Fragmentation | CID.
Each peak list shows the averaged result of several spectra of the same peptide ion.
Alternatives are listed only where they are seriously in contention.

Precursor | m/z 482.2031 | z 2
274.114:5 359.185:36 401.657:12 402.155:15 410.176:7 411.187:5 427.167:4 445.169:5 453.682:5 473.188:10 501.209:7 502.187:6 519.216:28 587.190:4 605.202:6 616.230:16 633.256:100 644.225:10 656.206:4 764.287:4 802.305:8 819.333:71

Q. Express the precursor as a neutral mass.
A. Evaluating 2 × (m/z − 1.00728) gives 962.392 Da.

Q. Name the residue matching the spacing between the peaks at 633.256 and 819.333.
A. A gap of 186.077 fits tryptophan (W), residue mass 186.079.

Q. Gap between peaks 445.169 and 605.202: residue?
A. The two peaks differ by 160.033; this matches cysteine (C) with carbamidomethylation, residue mass 160.031.

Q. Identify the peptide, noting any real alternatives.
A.
1. GSWNC(+57.02)PDK (very strong, 99%)

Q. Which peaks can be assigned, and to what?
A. {"int SW": 274.114, "y3": 359.185, "y6-NH3++": 401.657, "y6++": 410.176, "b4-H2O": 427.167, "b4": 445.169, "y7++": 453.682, "prec-H2O++": 473.188, "y4-H2O": 501.209, "y4-NH3": 502.187, "y4": 519.216, "b5-H2O": 587.190, "b5": 605.202, "y5-NH3": 616.230, "y5": 633.256, "y6-NH3": 802.305, "y6": 819.333}